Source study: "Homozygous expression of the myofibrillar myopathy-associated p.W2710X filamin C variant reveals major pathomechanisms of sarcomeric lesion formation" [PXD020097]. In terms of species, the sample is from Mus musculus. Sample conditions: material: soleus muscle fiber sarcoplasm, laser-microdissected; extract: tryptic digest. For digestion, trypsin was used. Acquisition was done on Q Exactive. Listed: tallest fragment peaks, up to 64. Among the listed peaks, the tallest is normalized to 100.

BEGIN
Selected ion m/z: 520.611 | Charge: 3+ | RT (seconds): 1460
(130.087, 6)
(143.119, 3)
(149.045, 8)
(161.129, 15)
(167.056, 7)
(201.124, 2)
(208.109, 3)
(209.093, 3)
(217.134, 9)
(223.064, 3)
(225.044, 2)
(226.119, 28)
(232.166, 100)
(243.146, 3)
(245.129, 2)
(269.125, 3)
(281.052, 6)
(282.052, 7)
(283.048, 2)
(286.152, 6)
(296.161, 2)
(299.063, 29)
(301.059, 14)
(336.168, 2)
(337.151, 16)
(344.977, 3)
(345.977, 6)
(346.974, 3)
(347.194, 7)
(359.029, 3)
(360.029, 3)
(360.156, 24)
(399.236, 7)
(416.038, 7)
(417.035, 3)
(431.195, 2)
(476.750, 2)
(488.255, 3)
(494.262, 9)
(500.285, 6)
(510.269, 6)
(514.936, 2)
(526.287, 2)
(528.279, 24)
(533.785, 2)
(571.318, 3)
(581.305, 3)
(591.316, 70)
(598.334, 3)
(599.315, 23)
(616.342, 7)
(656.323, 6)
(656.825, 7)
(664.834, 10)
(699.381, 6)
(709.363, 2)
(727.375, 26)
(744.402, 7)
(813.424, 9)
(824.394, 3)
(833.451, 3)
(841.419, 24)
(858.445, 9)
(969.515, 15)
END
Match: unidentified
Observed mass: 1558.811 Da